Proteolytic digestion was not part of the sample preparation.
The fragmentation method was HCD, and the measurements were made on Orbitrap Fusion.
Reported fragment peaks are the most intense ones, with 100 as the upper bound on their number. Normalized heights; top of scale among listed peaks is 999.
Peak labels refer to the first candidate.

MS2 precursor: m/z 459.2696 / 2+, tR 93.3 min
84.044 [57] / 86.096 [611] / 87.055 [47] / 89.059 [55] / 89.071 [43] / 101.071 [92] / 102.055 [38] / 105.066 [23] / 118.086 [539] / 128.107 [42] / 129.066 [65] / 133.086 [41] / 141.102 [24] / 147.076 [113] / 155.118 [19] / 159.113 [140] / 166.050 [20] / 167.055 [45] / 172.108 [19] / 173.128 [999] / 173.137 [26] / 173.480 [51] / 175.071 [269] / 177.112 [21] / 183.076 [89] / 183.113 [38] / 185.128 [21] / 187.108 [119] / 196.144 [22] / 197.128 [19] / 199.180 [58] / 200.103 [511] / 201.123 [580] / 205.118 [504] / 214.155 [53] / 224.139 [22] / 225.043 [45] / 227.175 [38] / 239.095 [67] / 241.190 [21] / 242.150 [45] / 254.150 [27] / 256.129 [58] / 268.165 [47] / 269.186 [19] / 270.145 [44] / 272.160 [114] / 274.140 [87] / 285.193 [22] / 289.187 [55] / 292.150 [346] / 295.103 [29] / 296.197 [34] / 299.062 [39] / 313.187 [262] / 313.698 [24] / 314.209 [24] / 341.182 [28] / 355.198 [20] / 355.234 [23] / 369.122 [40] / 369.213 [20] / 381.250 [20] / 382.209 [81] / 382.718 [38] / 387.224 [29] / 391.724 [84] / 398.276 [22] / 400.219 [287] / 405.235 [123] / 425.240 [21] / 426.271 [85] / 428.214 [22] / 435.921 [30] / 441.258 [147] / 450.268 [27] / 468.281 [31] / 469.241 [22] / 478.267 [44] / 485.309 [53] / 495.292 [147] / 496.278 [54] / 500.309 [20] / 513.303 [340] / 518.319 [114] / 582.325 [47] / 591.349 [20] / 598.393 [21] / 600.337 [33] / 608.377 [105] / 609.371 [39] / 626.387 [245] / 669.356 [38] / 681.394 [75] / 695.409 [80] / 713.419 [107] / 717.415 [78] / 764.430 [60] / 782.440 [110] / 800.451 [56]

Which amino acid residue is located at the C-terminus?
Valine [V].

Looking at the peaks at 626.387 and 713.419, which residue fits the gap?
Here the gap is 87.032, a match for serine (S) with its residue mass of 87.032.

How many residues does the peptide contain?
Number of residues: 9.

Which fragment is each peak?
y1 +V (118.086), y2 +S (205.118), y3 +S (292.150), y4 +I (405.235), y5 +I (518.319), y7 +AQ (717.415), b2 +SI (201.123), b3 +A (272.160), b4 +Q (400.219), b5 +I (513.303), b6 +I (626.387), b7 +S (713.419), b8 +S (800.451), y2-H2O (187.108), y3-H2O (274.140), y4-H2O (387.224), y5-H2O (500.309), b2-H2O (183.113), b3-H2O (254.150), b4-H2O (382.209), b5-H2O (495.292), b5-NH3 (496.278), b6-H2O (608.377), b7-H2O (695.409), b8-H2O (782.440), a2 (173.128), a5 (485.309), a6 (598.393), precursor-H2O^2 (450.268), internal-SS-CO (147.076), internal-AQ-CO (172.108), internal-SS (175.071), internal-IA (185.128), internal-II-CO (199.180), internal-AQ (200.103), internal-QI-CO (214.155), internal-II (227.175), internal-QI (242.150), internal-IIS-H2O (296.197), internal-IAQ (313.187), internal-IIS (314.209), internal-QII (355.234), internal-IAQI (426.271), Imm-Q-NH3 (84.044), Imm-L/I (86.096), Imm-Q (101.071)

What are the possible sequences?
SIAQIISSV
Est. probability: 0.99

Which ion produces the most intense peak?
The peak at m/z 173.128 comes from a2, that is, the first 2 residues (SI), charge 1+, minus CO.